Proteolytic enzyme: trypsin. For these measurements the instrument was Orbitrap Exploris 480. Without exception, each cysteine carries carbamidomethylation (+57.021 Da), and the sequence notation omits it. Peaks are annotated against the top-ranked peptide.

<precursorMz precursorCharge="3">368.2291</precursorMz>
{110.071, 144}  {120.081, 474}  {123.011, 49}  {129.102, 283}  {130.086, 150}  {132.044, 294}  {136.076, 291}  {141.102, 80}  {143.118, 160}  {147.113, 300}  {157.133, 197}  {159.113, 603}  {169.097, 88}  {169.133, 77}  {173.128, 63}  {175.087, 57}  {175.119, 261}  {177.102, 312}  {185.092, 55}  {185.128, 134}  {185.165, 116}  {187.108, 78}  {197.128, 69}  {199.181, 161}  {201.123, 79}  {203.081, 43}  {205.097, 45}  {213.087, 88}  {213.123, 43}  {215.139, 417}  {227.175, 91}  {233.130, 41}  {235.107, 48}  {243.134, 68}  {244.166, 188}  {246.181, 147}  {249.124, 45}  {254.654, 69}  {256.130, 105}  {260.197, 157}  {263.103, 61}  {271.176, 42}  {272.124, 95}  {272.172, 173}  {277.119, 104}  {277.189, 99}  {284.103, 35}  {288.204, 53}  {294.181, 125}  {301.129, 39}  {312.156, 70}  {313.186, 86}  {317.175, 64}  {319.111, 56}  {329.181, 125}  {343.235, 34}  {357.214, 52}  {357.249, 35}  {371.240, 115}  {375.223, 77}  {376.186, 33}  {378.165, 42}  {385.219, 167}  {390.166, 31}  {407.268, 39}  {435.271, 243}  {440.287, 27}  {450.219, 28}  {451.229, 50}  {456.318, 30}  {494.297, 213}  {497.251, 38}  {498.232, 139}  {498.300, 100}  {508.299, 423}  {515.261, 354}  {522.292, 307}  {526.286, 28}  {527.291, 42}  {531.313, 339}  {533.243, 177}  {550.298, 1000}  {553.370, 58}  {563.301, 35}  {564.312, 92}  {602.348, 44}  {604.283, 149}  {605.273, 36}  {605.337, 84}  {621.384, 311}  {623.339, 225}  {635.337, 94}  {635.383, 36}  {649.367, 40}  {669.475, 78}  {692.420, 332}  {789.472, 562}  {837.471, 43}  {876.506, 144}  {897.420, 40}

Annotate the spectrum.
175.119 -> y1 +R, 272.172 -> y2 +P, 371.240 -> y3 +V, 508.299 -> y4 +H, 254.654 -> y4++, 621.384 -> y5 +I, 692.420 -> y6 +A, 789.472 -> y7 +P, 876.506 -> y8 +S, 227.175 -> b2 +IL, 199.181 -> a2, 110.071 -> imm(H)

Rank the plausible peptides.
{"ILSPAIHVPR": 0.99}

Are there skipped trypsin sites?
None present.

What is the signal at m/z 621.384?
m/z: 621.384 | Ion: y5 | Description: the last 5 residues (IHVPR), charge 1+